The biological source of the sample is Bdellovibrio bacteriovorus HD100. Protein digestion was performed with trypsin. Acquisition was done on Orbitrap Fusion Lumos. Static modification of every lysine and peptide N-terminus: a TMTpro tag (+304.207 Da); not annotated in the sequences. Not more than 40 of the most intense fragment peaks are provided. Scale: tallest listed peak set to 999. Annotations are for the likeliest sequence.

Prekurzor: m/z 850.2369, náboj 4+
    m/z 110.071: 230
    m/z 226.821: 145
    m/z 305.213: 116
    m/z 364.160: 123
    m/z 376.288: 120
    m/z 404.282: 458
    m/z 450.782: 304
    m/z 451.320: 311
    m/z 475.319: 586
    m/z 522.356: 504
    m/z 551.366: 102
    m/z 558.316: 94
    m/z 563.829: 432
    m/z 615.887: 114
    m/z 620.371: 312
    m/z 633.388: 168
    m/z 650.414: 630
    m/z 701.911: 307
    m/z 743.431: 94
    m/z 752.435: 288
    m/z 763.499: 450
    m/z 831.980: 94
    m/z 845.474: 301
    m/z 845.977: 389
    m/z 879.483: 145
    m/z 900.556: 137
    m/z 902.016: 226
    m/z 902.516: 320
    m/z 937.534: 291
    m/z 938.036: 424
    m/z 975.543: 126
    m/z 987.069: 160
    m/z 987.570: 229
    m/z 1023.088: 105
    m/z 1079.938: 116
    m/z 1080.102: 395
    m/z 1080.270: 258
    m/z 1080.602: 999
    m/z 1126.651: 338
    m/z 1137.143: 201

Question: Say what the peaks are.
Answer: 110.071 = imm. H, 305.213 = cleaved tag, 364.160 = int PEH, 376.288 = a1, 404.282 = b1, 450.782 = y5++, 451.320 = y1, 475.319 = b2, 522.356 = y2, 551.366 = b5++, 563.829 = y7++, 615.887 = b6++, 620.371 = y8++, 633.388 = y3-NH3, 650.414 = y3, 701.911 = b8++, 743.431 = b9-H2O++, 752.435 = b9++, 763.499 = y4, 845.474 = b10++, 845.977 = precursor-NH3++++, 900.556 = y5, 902.016 = b11++, 902.516 = b11++ iso1, 937.534 = b12++, 938.036 = b12++ iso1, 987.069 = b13++, 987.570 = b13++ iso1, 1080.102 = b15++, 1080.602 = b15++ iso1, 1126.651 = y7

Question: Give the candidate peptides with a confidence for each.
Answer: VAPPKEGDTWLAVADLPEHLQAK (confidence 0.99)

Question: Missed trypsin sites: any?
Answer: 1 left uncut: after K5.

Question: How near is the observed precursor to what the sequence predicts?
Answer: Theoretical m/z 850.2380; mass error -1.2 ppm.

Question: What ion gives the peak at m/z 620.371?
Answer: m/z 620.371 is y8++: the last 8 residues (LPEHLQAK), charge 2+.